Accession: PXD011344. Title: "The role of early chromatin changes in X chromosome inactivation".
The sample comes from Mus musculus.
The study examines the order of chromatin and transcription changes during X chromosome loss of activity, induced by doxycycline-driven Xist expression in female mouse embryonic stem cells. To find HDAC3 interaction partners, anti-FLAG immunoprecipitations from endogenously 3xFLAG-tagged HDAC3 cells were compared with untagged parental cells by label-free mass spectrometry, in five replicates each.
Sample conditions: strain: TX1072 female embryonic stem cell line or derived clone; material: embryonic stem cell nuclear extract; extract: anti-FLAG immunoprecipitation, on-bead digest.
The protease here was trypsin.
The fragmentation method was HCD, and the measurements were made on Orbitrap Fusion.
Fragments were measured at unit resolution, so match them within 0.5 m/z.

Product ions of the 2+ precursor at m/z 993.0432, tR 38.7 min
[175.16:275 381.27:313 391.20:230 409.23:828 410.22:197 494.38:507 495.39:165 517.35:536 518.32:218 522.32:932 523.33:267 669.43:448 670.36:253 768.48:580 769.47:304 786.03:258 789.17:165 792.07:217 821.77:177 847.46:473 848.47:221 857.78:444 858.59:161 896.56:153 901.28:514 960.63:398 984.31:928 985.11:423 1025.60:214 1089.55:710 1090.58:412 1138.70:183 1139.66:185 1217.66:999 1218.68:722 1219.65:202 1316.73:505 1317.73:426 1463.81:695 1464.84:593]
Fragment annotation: {"175.16": "y1 +R", "517.35": "y5", "847.46": "y8 +SQD", "960.63": "y9 +I", "1089.55": "y10 +E", "1217.66": "y11 +K", "1316.73": "y12 +V", "1463.81": "y13 +F", "789.17": "y14 2+ +I", "857.78": "y15 2+ +H", "901.28": "y16 2+ +S", "409.23": "b4", "522.32": "b5 +I", "669.43": "b6 +F", "768.48": "b7 +V", "896.56": "b8 +K", "1025.60": "b9 +E", "1138.70": "b10 +I", "391.20": "b4-H2O", "381.27": "a4", "494.38": "a5", "984.31": "precursor-H2O 2+", "410.22": "b4 isotope", "518.32": "y5 isotope", "523.33": "b5 isotope", "670.36": "b6 isotope", "769.47": "b7 isotope", "848.47": "y8 isotope", "1090.58": "y10 isotope", "1218.68": "y11 isotope", "1317.73": "y12 isotope", "1464.84": "y13 isotope"}
Candidate: LASHIFVKEISQDSLAAR
How sure: high
Error: -1.2 ppm | Intensity explained: 89% | Cleavages seen: 11 of 17 | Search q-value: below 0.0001 | Neutral mass: 1984.072 Da | Order not fixed by the main ion series: L1-A2, S11-D13, S14-A17